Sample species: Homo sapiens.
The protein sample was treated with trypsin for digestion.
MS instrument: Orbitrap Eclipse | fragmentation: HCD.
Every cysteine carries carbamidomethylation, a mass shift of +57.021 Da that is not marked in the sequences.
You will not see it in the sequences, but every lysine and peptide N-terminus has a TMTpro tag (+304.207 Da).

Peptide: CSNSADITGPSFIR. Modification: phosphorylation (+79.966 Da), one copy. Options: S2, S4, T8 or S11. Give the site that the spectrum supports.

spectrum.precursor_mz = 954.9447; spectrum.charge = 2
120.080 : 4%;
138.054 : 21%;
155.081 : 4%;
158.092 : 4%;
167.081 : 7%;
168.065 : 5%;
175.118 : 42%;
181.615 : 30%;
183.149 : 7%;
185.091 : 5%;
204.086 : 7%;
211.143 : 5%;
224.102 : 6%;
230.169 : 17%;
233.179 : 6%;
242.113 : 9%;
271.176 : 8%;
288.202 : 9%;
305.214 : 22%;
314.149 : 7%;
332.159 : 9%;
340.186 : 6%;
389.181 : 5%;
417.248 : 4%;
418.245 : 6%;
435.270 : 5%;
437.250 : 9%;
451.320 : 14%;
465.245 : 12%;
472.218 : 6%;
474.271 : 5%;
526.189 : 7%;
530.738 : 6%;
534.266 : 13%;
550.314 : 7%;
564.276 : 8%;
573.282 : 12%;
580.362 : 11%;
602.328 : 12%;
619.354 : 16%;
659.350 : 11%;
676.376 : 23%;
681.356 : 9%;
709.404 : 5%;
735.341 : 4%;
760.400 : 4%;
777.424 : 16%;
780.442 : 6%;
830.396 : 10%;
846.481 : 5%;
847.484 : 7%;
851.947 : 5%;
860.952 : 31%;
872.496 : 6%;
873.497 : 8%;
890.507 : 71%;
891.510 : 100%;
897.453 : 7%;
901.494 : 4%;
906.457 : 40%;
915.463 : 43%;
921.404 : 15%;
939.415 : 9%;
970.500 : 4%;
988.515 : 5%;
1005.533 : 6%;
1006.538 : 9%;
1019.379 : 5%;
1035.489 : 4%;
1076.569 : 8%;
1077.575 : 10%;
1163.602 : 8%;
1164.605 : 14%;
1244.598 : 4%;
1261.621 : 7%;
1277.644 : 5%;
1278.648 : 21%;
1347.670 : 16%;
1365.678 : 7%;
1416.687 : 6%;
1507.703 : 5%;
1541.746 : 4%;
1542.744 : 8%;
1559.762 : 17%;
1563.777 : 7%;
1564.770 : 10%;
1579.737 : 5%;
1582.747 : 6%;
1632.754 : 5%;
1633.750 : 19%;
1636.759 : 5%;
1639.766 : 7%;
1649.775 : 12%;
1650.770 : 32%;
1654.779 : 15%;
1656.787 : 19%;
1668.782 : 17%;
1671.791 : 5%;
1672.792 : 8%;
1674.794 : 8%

A modification at S2 accounts for y11 at 1163.602 and y12 at 1277.644, whereas one at S4 does not. ion(s): y7 at 777.424, y8 at 890.507 and y11 at 1163.602 | fits: S2 | does not fit: T8. Take y5 at 619.354, y6 at 676.376 and y8 at 890.507: this evidence fits S2 and not S11. The modification is placed on S2, which gives CS[Phospho]NSADITGPSFIR.

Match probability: 99%
Fragment matches:
* 890.507 = y8
* 175.118 = y1
* 676.376 = y6
* 305.214 = intact tag
* 619.354 = y5
* 777.424 = y7
* 921.404 = b6-H3PO4
* 534.266 = b2-H3PO4
* 465.245 = b1
* 602.328 = y5-NH3
* 659.350 = y6-NH3
* 288.202 = y2
* 437.250 = a1
* 242.113 = internal GPS
* 332.159 = internal PSF
* 271.176 = y2-NH3
* 1163.602 = y11
* 1076.569 = y10
* 314.149 = internal PSF-H2O
* 224.102 = internal GPS-H2O
* 872.496 = y8-H2O
* 1005.533 = y9
* 418.245 = y3-NH3
* 1019.379 = b6
* 435.270 = y3
* 389.181 = internal GPSF
* 988.515 = y9-NH3
* 1277.644 = y12
* 760.400 = y7-NH3
* 735.341 = b4-H3PO4
* 120.080 = immonium F
* 158.092 = y1-NH3